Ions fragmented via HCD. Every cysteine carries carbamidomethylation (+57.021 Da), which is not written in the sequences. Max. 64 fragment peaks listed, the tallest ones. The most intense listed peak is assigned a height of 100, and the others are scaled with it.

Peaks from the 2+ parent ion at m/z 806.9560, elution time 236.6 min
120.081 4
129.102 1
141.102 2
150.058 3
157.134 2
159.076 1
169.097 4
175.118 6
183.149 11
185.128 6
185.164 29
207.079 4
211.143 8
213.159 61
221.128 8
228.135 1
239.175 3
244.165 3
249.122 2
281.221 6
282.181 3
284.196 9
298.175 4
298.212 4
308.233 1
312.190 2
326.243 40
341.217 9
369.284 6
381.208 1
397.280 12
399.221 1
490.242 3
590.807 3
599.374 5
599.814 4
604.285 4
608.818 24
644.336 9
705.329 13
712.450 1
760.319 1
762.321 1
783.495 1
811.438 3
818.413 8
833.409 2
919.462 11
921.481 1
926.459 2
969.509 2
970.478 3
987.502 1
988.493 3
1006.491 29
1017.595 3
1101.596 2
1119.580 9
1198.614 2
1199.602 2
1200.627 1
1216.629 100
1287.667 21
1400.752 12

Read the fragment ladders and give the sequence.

With m/z 806.9560 and charge 2+, the precursor has a neutral mass of 1611.897 Da.

y series from the C-terminal end, starting value H2O + H+ (19.018):
y1 175.118: +156.100 = R
y3 490.242: +315.124 = a mass that would fit E + W
y4 604.285: +114.043 = N
y5 705.329: +101.044 = T
y6 818.413: +113.084 = L/I
y7 919.462: +101.049 = T
y8 1006.491: +87.029 = S
y9 1119.580: +113.089 = L/I
y10 1216.629: +97.049 = P
y11 1287.667: +71.038 = A
y12 1400.752: +113.085 = L/I
From the last y ion to the intact peptide (MH+): 212.15 = a mass that would fit L/I + V

b series | from N-terminus | start H+ (1.007):
b2 213.159: +212.152 = a mass that would fit L/I + V
b3 326.243: +113.084 = L/I
b4 397.280: +71.037 = A

Result: [212.152]LAPLSTLTN[315.124]R, incomplete where a mass is shown. I and L are not distinguished.

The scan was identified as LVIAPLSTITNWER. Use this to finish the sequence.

212.152 = LV (calculated 212.152)
315.124 = WE (calculated 315.122)
Its calculated mass is 1611.898 Da, and the precursor gives 1611.897.

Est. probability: 0.99
Marked peaks: [(175.118, "y(1)"), (490.242, "y(3)"), (604.285, "y(4)"), (705.329, "y(5)"), (818.413, "y(6)"), (919.462, "y(7)"), (1006.491, "y(8)"), (1119.580, "y(9)"), (1216.629, "y(10)"), (608.818, "y(10)²⁺"), (1287.667, "y(11)"), (644.336, "y(11)²⁺"), (1400.752, "y(12)"), (213.159, "b(2)"), (326.243, "b(3)"), (397.280, "b(4)"), (1198.614, "y(10)-H2O"), (1199.602, "y(10)-NH3"), (599.814, "y(10)-H2O²⁺"), (308.233, "b(3)-H2O"), (185.164, "a(2)"), (369.284, "a(4)"), (141.102, "int(AP-CO)"), (157.134, "int(IA-CO)"), (169.097, "int(AP)"), (183.149, "int(PL-CO)"), (185.128, "int(IA)"), (211.143, "int(PL)"), (282.181, "int(IAP)"), (284.196, "int(VIA)"), (298.175, "int(PLS)"), (399.221, "int(PLST)")]